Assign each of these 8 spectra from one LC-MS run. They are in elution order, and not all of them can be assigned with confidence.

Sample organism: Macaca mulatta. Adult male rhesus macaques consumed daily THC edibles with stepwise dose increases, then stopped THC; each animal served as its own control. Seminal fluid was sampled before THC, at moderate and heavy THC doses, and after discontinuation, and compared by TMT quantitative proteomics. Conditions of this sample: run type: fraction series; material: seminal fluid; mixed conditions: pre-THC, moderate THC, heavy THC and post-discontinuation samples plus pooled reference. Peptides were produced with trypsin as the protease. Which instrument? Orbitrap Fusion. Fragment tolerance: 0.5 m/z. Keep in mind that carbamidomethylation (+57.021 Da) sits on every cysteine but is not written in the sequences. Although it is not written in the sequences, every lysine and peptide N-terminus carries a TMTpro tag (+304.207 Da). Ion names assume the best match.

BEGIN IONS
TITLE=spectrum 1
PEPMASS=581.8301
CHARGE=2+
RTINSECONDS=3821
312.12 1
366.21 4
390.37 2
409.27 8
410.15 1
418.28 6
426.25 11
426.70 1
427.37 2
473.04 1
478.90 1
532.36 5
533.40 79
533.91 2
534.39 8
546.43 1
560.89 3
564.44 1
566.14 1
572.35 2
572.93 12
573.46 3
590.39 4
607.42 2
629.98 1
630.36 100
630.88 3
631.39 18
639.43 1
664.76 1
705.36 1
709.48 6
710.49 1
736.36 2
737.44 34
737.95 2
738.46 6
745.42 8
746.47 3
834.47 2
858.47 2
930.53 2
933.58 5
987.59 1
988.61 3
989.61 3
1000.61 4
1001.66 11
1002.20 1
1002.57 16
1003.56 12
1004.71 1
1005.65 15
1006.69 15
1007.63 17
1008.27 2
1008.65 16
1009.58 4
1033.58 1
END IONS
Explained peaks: 426.25 [y(4)], 630.36 [y(6) +GF], 745.42 [y(7) +D], 418.28 [b(1) +L], 533.40 [b(2) +D], 590.39 [b(3) +G], 737.44 [b(4) +F], 834.47 [b(5) +P], 988.61 [b(7) +PG], 409.27 [y(4)-NH3], 709.48 [a(4)], 572.93 [parent-H2O²⁺], 410.15 [y(4)-NH3 13C], 746.47 [y(7) 13C]
Peptide candidates:
1. LDGFPPGR | 0.99
Matched intensity: 57%
Source protein: Extracellular matrix protein 1 (ECM1, A0A5K1UPK1)
Protein's organism: Macaca mulatta

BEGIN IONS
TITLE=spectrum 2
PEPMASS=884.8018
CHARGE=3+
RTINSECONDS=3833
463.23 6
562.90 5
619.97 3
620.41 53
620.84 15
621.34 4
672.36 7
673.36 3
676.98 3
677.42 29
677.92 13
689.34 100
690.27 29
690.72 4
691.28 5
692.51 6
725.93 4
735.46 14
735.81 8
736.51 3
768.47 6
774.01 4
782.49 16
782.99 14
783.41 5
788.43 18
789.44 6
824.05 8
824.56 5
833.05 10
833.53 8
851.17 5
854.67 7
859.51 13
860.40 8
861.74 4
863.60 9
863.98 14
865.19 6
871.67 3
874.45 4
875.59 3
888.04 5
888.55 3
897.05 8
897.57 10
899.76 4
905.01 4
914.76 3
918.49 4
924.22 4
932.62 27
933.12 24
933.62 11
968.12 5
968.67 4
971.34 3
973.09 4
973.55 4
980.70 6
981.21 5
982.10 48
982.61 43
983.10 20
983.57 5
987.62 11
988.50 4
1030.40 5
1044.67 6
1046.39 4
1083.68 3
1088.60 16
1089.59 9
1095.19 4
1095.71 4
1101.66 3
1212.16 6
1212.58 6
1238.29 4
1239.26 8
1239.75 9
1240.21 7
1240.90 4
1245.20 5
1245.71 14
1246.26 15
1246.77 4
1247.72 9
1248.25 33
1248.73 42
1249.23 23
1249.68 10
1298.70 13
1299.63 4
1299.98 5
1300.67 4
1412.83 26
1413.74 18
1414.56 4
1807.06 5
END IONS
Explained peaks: 463.23 [y(3) +CQR], 689.34 [y(5) +PE], 788.43 [y(6) +V], 859.51 [y(7) +A], 987.62 [y(8) +Q], 1088.60 [y(9) +T], 1298.70 [y(11) +PL], 1412.83 [y(12) +N], 980.70 [y(14)²⁺ +KD], 1044.67 [y(15)²⁺ +Q], 692.51 [b(3) +CVQ], 562.90 [b(4)²⁺ +K], 1239.75 [b(5) +D], 620.41 [b(5)²⁺], 677.42 [b(6)²⁺ +N], 725.93 [b(7)²⁺ +P], 782.49 [b(8)²⁺ +L], 833.05 [b(9)²⁺ +T], 897.05 [b(10)²⁺ +Q], 932.62 [b(11)²⁺ +A], 982.10 [b(12)²⁺ +V], 1095.19 [b(14)²⁺ +PE], 1239.26 [b(16)²⁺ +CQ], 672.36 [y(5)-NH3], 824.05 [b(9)-H2O²⁺], 673.36 [y(5)-NH3 13C], 690.27 [y(5) 13C], 789.44 [y(6) 13C], 860.40 [y(7) 13C], 988.50 [y(8) 13C], 1089.59 [y(9) 13C], 1299.63 [y(11) 13C], 1413.74 [y(12) 13C]
Peptide candidates:
1. CVQKDNPLTQAVPECQR selected as M+1 | 0.99
Matched intensity: 49%

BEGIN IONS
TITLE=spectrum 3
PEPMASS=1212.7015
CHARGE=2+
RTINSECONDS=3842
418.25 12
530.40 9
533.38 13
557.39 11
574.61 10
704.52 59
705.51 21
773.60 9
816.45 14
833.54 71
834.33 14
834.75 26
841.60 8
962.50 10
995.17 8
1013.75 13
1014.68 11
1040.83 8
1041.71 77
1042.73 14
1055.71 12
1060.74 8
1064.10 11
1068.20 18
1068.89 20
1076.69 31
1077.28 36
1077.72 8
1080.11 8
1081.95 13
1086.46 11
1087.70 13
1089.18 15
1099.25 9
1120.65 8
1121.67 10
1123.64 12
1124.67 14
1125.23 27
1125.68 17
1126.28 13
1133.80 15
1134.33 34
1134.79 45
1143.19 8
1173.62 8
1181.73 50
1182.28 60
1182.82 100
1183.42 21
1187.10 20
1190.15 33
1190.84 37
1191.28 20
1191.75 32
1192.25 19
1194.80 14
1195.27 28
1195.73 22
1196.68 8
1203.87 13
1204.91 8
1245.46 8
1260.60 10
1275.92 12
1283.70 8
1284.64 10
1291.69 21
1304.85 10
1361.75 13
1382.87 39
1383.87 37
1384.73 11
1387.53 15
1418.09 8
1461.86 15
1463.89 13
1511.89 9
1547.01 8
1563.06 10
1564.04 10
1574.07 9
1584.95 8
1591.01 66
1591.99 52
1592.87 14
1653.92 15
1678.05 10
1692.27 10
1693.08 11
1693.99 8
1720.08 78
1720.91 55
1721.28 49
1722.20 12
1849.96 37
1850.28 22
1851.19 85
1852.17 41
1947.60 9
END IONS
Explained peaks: 704.52 [y(3) +KPR], 833.54 [y(4) +E], 962.50 [y(5) +E], 1120.65 [y(7) +GT], 1283.70 [y(8) +Y], 1382.87 [y(9) +V], 1511.89 [y(10) +E], 1653.92 [y(12) +AA], 1849.96 [y(14) +PV], 418.25 [b(1) +L], 574.61 [b(2) +R], 841.60 [b(5) +PVA], 1041.71 [b(7) +AE], 1461.86 [b(11)], 1591.01 [b(12) +E], 1720.08 [b(13) +E], 1076.69 [b(14)²⁺ +K], 1125.23 [b(15)²⁺ +P], 557.39 [b(2)-NH3], 1013.75 [a(7)], 705.51 [y(3) 13C], 1042.73 [b(7) 13C], 1383.87 [y(9) 13C], 1591.99 [b(12) 13C], 1720.91 [b(13) 13C]
Peptide candidates:
1. LRPVAAEVYGTEEKPR selected as M+1 | 0.99
Matched intensity: 36%

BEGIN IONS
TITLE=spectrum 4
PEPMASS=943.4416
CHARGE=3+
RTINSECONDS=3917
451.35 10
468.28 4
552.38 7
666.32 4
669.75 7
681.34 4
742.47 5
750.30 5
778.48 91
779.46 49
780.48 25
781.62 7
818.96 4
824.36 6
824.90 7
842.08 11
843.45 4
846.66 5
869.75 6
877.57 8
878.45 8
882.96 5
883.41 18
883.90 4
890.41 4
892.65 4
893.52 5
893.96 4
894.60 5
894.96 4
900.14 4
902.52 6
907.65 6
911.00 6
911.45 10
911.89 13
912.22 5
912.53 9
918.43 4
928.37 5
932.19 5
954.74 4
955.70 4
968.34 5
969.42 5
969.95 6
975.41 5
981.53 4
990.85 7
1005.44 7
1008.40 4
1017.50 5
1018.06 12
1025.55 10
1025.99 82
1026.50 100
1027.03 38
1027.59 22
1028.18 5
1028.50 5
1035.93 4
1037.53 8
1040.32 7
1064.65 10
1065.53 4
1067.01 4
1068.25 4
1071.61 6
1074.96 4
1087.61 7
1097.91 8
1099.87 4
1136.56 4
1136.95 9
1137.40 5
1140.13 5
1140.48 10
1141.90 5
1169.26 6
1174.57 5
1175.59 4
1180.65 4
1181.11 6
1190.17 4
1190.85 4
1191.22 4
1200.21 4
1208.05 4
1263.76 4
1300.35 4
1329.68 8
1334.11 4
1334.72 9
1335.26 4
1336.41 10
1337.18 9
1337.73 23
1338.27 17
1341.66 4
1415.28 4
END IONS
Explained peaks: 451.35 [y(1) +K], 552.38 [y(2) +T], 681.34 [y(3) +E], 893.52 [y(5) +DP], 1064.65 [y(7) +GN], 468.28 [b(1) +Y], 877.57 [b(4) +FYV], 1037.53 [b(5) +C], 1174.57 [b(6) +H], 1337.73 [b(7) +Y], 778.48 [y(4) or b(3)], 1025.55 [y(14)²⁺ or b(13)²⁺], 1065.53 [y(7) 13C], 1175.59 [b(6) 13C]
Peptide candidates:
1. YFYVCHYCHEGNDPETK selected as M+1 | 0.90
2. YFYVCHYCHEGN(deam)DPETK | 0.10
The 1 Da shift has two readings: isotope or deamidation.
Matched intensity: 20%
Source protein: Cysteine-rich secretory protein 1 (CRISP1, Q9XSD3)
Protein's organism: Macaca mulatta

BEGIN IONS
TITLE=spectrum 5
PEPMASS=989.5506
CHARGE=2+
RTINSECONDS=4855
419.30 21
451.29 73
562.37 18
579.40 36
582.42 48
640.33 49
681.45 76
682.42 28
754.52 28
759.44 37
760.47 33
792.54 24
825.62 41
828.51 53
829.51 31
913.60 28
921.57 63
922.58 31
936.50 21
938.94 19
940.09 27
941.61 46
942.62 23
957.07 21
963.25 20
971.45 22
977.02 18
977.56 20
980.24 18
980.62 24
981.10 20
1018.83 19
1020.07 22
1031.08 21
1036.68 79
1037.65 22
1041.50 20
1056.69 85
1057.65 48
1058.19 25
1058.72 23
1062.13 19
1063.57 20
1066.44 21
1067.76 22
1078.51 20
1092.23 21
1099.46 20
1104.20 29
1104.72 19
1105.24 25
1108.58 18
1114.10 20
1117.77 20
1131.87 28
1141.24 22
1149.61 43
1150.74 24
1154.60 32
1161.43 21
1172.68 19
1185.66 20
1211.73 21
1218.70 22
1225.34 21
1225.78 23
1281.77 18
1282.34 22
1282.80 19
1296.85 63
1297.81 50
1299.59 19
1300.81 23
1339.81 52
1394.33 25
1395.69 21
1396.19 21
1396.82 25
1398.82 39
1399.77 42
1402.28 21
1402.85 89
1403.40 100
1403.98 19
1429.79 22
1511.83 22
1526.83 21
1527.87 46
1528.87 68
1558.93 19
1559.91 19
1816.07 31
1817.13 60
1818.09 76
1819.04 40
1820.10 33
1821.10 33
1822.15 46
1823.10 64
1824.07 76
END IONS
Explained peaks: 451.29 [y(1) +K], 579.40 [y(2) +Q], 792.54 [y(4) +NV], 921.57 [y(5) +E], 1036.68 [y(6) +D], 1149.61 [y(7) +I], 1296.85 [y(8) +F], 1558.93 [y(10) +YV], 419.30 [b(1) +N], 582.42 [b(2) +Y], 681.45 [b(3) +V], 828.51 [b(4) +F], 941.61 [b(5) +I], 1056.69 [b(6) +D], 1185.66 [b(7) +E], 1299.59 [b(8) +N], 1398.82 [b(9) +V], 1526.83 [b(10) +Q], 562.37 [y(2)-NH3], 1281.77 [b(8)-H2O], 913.60 [a(5)], 980.24 [parent-H2O²⁺], 682.42 [b(3) 13C], 829.51 [b(4) 13C], 922.58 [y(5) 13C], 942.62 [b(5) 13C], 1037.65 [y(6) 13C], 1057.65 [b(6) 13C], 1150.74 [y(7) 13C], 1297.81 [y(8) 13C], 1399.77 [b(9) 13C], 1559.91 [y(10) 13C]
Peptide candidates:
1. NYVFIDENVQK selected as M+1 | 0.99
Matched intensity: 37%
Source protein: Ovostatin homolog 2-like (LOC722305, F6TLI5)
Protein's organism: Macaca mulatta

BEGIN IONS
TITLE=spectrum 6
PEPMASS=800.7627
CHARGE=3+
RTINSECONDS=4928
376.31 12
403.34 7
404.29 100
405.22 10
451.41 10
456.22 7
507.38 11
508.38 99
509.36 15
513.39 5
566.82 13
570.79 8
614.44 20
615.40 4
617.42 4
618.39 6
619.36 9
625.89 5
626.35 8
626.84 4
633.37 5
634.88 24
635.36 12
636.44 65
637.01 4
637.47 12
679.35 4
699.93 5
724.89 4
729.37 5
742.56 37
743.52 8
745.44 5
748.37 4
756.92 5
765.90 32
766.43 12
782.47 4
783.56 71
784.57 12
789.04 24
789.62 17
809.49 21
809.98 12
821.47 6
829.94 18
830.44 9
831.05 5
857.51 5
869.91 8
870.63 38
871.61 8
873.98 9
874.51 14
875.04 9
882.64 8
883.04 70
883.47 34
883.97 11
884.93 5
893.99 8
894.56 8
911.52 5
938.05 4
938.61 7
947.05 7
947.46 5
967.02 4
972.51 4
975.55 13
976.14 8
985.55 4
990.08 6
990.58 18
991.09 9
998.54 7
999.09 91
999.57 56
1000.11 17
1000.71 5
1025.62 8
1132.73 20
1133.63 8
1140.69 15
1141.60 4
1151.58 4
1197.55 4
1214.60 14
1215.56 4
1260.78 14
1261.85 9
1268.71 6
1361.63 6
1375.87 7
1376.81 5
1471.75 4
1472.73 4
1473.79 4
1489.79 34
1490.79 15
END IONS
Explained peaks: 451.41 [y(1) +K], 508.38 [y(2) +G], 636.44 [y(3) +Q], 783.56 [y(4) +F], 911.52 [y(5) +Q], 1025.62 [y(6) +N], 513.39 [y(6)²⁺], 1140.69 [y(7) +D], 570.79 [y(7)²⁺], 1268.71 [y(8) +Q], 634.88 [y(8)²⁺], 765.90 [y(10)²⁺ +N(deam)F], 829.94 [y(11)²⁺ +Q], 893.99 [y(12)²⁺ +Q], 999.09 [y(14)²⁺ +PL], 404.29 [b(1) +V], 614.44 [b(3) +PL], 742.56 [b(4) +Q], 870.63 [b(5) +Q], 985.55 [b(6) +N(deam)], 1132.73 [b(7) +F], 566.82 [b(7)²⁺], 1260.78 [b(8) +Q], 1375.87 [b(9) +D], 1489.79 [b(10) +N], 745.44 [b(10)²⁺], 809.49 [b(11)²⁺ +Q], 883.04 [b(12)²⁺ +F], 947.05 [b(13)²⁺ +Q], 975.55 [b(14)²⁺ +G], 619.36 [y(3)-NH3], 873.98 [b(12)-H2O²⁺], 938.05 [b(13)-H2O²⁺], 376.31 [a(1)], 405.22 [b(1) 13C], 509.36 [y(2) 13C], 615.40 [b(3) 13C], 743.52 [b(4) 13C], 784.57 [y(4) 13C], 871.61 [b(5) 13C], 1133.63 [b(7) 13C], 1141.60 [y(7) 13C], 1261.85 [b(8) 13C], 1376.81 [b(9) 13C], 1490.79 [b(10) 13C]
Peptide candidates:
1. VPLQQN(deam)FQDNQFQGK | 0.80
2. VPLQQ(deam)NFQDNQFQGK | 0.15
Positional isomers that this scan does not fully resolve.

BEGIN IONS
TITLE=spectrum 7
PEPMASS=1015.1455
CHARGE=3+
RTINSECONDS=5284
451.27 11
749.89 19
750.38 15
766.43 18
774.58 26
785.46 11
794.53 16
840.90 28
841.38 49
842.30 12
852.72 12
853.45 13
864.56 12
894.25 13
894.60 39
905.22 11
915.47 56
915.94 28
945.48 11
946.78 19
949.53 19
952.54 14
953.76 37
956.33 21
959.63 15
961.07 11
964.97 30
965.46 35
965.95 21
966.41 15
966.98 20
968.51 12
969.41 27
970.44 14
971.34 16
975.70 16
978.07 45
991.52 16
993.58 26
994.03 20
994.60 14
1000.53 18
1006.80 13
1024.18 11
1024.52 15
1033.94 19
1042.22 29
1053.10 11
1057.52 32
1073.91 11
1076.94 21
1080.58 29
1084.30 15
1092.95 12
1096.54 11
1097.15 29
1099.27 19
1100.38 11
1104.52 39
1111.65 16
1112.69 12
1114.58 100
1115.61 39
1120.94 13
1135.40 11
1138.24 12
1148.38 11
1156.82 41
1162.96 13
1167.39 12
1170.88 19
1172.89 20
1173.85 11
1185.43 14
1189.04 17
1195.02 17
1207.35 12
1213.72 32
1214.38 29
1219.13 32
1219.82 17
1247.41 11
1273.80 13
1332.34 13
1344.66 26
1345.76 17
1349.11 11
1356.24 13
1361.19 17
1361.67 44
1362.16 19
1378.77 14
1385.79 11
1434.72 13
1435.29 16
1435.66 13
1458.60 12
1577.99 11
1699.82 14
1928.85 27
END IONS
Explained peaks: 766.43 [y(6)], 894.60 [y(7) +Q], 1057.52 [y(8) +Y], 1114.58 [y(9) +G], 1213.72 [y(10) +V], 1344.66 [y(11) +M], 1135.40 [y(19)²⁺], 774.58 [b(5)], 959.63 [b(7) +GQ], 915.47 [b(14)²⁺], 1928.85 [b(15) +V], 965.46 [b(15)²⁺], 993.58 [b(16)²⁺ +G], 1219.13 [b(19)²⁺ +YQC], 1361.19 [b(22)²⁺ +GQV], 1434.72 [b(23)²⁺ +F], 1096.54 [y(9)-H2O], 1115.61 [y(9) 13C], 1345.76 [y(11) 13C]
Peptide candidates:
1. AAQAQGQSCEYSLMVGYQCGQVFR selected as M+1 | 0.90
Matched intensity: 28%
Source protein: Fibulin-1 (FBLN1, F6PLV7)
Protein's organism: Macaca mulatta

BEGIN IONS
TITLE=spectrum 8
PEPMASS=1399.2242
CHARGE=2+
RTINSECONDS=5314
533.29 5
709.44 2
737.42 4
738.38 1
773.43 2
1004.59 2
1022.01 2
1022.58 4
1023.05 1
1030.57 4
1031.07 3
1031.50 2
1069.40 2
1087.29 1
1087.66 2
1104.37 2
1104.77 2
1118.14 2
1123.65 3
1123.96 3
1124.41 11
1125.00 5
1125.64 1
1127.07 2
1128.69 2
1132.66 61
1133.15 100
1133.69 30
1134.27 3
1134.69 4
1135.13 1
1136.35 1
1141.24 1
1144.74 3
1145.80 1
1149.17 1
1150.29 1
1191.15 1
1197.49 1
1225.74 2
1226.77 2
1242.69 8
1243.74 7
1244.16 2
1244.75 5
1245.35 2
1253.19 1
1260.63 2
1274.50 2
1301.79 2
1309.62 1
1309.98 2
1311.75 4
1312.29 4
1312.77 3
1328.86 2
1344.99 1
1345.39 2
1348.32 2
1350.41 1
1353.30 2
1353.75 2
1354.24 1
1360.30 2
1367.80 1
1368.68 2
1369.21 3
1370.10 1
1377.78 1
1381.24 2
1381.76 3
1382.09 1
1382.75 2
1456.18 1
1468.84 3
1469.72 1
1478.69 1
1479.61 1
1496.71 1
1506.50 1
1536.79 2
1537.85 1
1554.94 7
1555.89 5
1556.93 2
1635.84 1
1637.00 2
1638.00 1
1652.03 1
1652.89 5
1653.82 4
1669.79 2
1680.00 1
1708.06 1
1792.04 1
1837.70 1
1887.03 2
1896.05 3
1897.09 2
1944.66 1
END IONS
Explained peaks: 1128.69 [y(9)], 1242.69 [y(10) +N], 1468.84 [y(12) +PE], 1652.89 [y(14) +PS], 1030.57 [y(18)²⁺], 1132.66 [y(20)²⁺ +GF], 533.29 [b(2) +LD], 737.42 [b(4) +GF], 1144.74 [b(8)], 1554.94 [b(12)], 1896.05 [b(15) +NLN], 1225.74 [y(10)-NH3], 1123.65 [y(20)-H2O²⁺], 1124.41 [y(20)-NH3²⁺], 1311.75 [b(10)-NH3], 738.38 [b(4) 13C], 1145.80 [b(8) 13C], 1226.77 [y(10)-NH3 13C], 1243.74 [y(10) 13C], 1469.72 [y(12) 13C], 1653.82 [y(14) 13C], 1897.09 [b(15) 13C]
Peptide candidates:
1. LDGFPPGRPSPENLNQICLPDR selected as M+1 | 0.95
Matched intensity: 34%
Source protein: Extracellular matrix protein 1 (ECM1, A0A5K1UPK1)
Protein's organism: Macaca mulatta